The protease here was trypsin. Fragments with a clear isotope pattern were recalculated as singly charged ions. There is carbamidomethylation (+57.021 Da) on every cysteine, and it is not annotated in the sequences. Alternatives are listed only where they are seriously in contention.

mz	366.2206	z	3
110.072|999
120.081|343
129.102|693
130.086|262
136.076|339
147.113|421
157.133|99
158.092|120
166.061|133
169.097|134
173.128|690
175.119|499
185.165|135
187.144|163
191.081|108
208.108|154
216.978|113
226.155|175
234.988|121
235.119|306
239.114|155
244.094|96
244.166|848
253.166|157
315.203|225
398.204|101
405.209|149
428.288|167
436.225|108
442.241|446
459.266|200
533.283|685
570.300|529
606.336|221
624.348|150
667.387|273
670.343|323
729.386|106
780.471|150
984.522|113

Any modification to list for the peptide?
The answer is no.

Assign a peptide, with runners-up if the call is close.
LRGDQVLAPK 0.99

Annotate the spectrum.
ion	m/z
y1-18	129.102
y1-17	130.086
y1	147.113
y2-18	226.155
y2	244.166
b2-17	253.166
y3	315.203
y4	428.288
b4	442.241
b5	570.300

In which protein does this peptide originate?
SFRICE_003544 (LOC118265403, A0A2H1V6R5, Spodoptera frugiperda), residues 329 to 338.

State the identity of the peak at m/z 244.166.
m/z: 244.166 | Ion: y2 | Description: the last 2 residues (PK), charge 1+